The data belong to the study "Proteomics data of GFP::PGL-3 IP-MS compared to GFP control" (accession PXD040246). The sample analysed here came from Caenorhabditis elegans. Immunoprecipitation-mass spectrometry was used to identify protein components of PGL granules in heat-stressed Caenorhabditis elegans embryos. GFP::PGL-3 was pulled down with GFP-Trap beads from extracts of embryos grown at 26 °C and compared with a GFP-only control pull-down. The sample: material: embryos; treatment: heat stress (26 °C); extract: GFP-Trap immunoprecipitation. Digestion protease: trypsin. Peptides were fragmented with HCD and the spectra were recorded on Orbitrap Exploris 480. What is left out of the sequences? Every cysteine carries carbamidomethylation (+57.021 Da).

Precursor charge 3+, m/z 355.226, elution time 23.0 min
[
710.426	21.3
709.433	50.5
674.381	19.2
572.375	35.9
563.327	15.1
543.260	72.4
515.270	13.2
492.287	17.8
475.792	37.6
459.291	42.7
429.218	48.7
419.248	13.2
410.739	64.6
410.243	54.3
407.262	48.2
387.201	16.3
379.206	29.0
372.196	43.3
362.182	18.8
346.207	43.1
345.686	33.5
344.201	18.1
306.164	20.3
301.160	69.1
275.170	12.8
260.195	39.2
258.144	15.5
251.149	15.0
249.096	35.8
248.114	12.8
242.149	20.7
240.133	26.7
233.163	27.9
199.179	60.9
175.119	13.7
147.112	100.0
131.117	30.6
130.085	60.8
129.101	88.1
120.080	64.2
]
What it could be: {"LLQHIIAQK": 0.99}
Monoisotopic mass: 1062.6550 Da; Matched intensity: 46%; Bond coverage: 8 of 8; Source protein: Piwi-like protein ergo-1 (ergo-1, O61931); Protein positions: 565-573; Precursor neutral mass: 1062.656 Da; Stretches of unproven order: none
Fragment ions:
[
710.426	21.3 = ?
709.433	50.5 = y6+
674.381	19.2 = ?
572.375	35.9 = y5+
563.327	15.1 = ?
543.260	72.4 = ?
515.270	13.2 = ?
492.287	17.8 = b4+
475.792	37.6 = y8++
459.291	42.7 = y4+
429.218	48.7 = ?
419.248	13.2 = y7++
410.739	64.6 = y7-NH3++
410.243	54.3 = ?
407.262	48.2 = ?
387.201	16.3 = ?
379.206	29.0 = internal LQH
372.196	43.3 = ?
362.182	18.8 = ?
346.207	43.1 = y3+
345.686	33.5 = ?
344.201	18.1 = ?
306.164	20.3 = ?
301.160	69.1 = ?
275.170	12.8 = y2+
260.195	39.2 = ?
258.144	15.5 = y2-NH3+
251.149	15.0 = ?
249.096	35.8 = ?
248.114	12.8 = ?
242.149	20.7 = ?
240.133	26.7 = ?
233.163	27.9 = ?
199.179	60.9 = a2+
175.119	13.7 = ?
147.112	100.0 = y1+
131.117	30.6 = ?
130.085	60.8 = y1-NH3+
129.101	88.1 = y1-H2O+
120.080	64.2 = ?
]